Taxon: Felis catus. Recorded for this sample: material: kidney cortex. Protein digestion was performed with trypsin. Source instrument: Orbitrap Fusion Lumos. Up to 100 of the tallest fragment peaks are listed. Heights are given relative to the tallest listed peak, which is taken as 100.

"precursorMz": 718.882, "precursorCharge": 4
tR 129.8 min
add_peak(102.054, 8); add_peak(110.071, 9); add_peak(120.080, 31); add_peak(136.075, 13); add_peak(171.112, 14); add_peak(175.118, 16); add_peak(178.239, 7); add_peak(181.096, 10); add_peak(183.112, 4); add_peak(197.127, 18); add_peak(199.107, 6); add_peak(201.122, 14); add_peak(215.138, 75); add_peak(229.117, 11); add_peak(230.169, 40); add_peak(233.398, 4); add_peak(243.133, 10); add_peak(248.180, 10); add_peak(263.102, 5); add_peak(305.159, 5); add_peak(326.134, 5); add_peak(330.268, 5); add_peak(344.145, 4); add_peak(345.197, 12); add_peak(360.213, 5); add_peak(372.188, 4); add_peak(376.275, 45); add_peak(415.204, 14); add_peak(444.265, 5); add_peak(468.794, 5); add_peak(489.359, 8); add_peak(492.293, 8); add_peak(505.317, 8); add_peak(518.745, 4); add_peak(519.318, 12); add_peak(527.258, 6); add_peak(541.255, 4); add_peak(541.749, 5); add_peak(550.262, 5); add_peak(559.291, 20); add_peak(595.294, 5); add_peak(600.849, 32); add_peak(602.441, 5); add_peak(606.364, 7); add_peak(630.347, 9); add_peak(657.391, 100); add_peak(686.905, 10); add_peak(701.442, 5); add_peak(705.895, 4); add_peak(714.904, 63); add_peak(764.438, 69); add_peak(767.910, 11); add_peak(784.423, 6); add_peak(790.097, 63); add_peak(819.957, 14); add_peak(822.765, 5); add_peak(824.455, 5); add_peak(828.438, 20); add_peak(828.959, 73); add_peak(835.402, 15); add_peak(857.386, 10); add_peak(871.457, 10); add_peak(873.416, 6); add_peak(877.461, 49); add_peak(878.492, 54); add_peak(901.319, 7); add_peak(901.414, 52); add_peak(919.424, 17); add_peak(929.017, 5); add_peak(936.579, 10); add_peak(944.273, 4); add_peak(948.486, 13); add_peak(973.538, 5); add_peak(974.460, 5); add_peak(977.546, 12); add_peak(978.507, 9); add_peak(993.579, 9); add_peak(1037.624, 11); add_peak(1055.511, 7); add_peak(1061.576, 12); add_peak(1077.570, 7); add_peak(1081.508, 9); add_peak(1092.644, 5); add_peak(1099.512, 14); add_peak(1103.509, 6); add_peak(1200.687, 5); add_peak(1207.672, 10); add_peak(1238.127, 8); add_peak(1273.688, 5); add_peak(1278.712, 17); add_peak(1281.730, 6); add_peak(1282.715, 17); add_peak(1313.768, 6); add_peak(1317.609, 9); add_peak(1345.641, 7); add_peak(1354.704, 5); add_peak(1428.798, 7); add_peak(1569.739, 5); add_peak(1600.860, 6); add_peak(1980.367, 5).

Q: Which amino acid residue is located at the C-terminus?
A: R, that is, arginine.

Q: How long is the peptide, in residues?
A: 23 residues long.

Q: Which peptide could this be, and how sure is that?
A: EIFDSRGNPTVEVDLYTSK[+229.1629]GLFR
Match probability: 0.99
Could also be: n/a

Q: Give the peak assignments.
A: y1 +R = 175.118; y4 +GLF = 492.293; y6 +SK[+229.1629] = 936.579; y6(2+) = 468.794; y7 +T = 1037.624; y7(2+) = 519.318; y8 +Y = 1200.687; y8(2+) = 600.849; y9 +L = 1313.768; y9(2+) = 657.391; y10 +D = 1428.798; y10(2+) = 714.904; y11(2+) +V = 764.438; y12(2+) +E = 828.959; y13(2+) +V = 878.492; y14(2+) +T = 929.017; y15(2+) +P = 977.546; y19(3+) = 790.097; y20(3+) +D = 828.438; y21(3+) +F = 877.461; b2 +EI = 243.133; b8 = 919.424; b12 = 1345.641; y2-NH3 = 305.159; y10-H2O(2+) = 705.895; y12-H2O(2+) = 819.957; b3-H2O = 372.188; b8-H2O = 901.414; b10-H2O = 1099.512; b10-H2O(2+) = 550.262; a1 = 102.054; a2 = 215.138; int. GL = 171.112; int. PT-H2O = 181.096; int. TV-H2O = 183.112; int. PT = 199.107; int. TV = 201.122; int. VE = 229.117; int. FD = 263.102; int. EVD-H2O = 326.134; int. EVD = 344.145; int. SRGN = 415.204; imm(F) = 120.080; imm(Y) = 136.075; whole tag = 230.169